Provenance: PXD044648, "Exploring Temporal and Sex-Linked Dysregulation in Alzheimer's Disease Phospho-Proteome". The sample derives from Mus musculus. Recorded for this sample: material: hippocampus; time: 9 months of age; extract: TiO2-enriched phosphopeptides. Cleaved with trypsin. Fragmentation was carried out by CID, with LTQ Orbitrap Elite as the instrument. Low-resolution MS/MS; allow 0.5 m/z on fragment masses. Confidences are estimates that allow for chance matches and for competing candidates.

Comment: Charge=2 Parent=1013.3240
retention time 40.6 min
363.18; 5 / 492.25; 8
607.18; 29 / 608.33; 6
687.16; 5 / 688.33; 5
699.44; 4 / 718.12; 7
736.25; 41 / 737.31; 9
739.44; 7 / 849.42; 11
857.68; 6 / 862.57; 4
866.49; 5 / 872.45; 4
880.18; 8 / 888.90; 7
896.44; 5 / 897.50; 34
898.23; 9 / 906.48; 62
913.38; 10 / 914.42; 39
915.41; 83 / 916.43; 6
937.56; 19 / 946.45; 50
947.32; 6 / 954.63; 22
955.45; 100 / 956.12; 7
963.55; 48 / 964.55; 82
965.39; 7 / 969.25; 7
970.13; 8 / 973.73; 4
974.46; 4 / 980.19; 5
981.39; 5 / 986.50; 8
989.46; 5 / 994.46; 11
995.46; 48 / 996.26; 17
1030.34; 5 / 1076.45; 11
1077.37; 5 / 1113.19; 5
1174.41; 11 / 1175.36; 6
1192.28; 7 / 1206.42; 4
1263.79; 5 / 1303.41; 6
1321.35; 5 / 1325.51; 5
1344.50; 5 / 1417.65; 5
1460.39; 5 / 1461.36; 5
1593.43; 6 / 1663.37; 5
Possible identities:
1. ES(ph)SES(ph)TNTT(ph)IEDEDTK, very low
2. ESS(ph)ES(ph)TNTT(ph)IEDEDTK, very low
3. ES(ph)S(ph)ESTNTT(ph)IEDEDTK, very low
4. ESS(ph)EST(ph)NTT(ph)IEDEDTK, very low
Labelled peaks under the best match: prec-H3PO4++ 964.55; y6+ 736.25; y5+ 607.18; b8+ 996.26; y7+ 849.42; b8-H3PO4+ 898.23; y6+ isotope 737.31; y4+ 492.25; b10-H3PO4+ 1192.28; y5+ isotope 608.33; y8+ 1030.34; y3+ 363.18; b11-H3PO4+ 1321.35; b13+ 1663.37